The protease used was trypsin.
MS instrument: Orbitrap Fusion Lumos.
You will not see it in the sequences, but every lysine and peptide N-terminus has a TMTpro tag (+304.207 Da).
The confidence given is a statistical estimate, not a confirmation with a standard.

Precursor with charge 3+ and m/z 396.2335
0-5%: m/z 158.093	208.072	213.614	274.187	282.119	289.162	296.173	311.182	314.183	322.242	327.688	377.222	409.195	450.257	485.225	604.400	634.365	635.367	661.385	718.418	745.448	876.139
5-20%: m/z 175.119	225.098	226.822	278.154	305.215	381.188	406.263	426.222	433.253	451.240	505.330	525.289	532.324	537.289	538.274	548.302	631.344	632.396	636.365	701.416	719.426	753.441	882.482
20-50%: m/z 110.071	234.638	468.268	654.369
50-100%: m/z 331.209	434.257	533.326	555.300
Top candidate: EVVSHGVR
Confidence: confident
PTMs: only the fixed ones
Intensity explained: 84%
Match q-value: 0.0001
Neutral mass: 1185.679 Da
Annotation:
110.071 → H immonium
158.093 → y1-NH3
175.119 → y1
225.098 → int SH
234.638 → y4++
274.187 → y2
278.154 → y5++
282.119 → int SHG
305.215 → whole tag
314.183 → y3-NH3
327.688 → y6++
331.209 → y3
377.222 → y7++
381.188 → int VSHG
406.263 → a1
434.257 → b1
450.257 → y4-H2O
451.240 → y4-NH3
468.268 → y4
505.330 → a2
533.326 → b2
537.289 → y5-H2O
538.274 → y5-NH3
555.300 → y5
604.400 → a3
632.396 → b3
654.369 → y6
701.416 → b4-H2O
719.426 → b4
753.441 → y7